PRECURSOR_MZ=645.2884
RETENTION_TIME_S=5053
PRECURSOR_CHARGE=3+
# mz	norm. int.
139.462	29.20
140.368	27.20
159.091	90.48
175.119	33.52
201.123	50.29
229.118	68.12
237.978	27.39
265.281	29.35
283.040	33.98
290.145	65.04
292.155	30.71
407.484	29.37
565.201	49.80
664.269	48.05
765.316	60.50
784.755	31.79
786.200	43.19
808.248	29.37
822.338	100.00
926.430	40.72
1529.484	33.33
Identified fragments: 175.119: y1 +R, 290.145: y2 +D, 565.201: y4 +C[Carbamidomethyl]D, 664.269: y5 +V, 765.316: y6 +T, 822.338: y7 +G, 229.118: b2 +VE, 926.430: b8, 201.123: a2, 159.091: imm(W)
Leading candidate: VELFHDGQWGTVC[Carbamidomethyl]DDR - firm
Mods: carbamidomethylation on C13; Formula: C83H120N24O28S; Monoisotopic mass: 1932.8425 Da; Mass error: +0.5 ppm; Explained intensity: 64%; Protein: Soluble scavenger receptor cysteine-rich domain-containing protein SSC5D (LOC115573554, A0A671VY82); Protein positions: 246-261; Measured neutral mass: 1932.843 Da; Order taken from the database: V1-E2, L3-Q8, C13-D14

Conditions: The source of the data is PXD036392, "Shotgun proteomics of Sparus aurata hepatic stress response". The sample was taken from Sparus aurata. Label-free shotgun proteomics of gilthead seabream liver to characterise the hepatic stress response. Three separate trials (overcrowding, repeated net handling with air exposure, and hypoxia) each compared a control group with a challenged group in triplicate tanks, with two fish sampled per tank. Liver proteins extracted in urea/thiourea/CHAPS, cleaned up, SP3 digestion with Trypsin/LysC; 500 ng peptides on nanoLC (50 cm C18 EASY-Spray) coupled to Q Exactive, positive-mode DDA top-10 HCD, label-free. Conditions of this sample: material: liver; trial: net handling; time: 45 days. The protein sample was treated with trypsin for digestion. Tandem mass spectra were obtained on Q Exactive.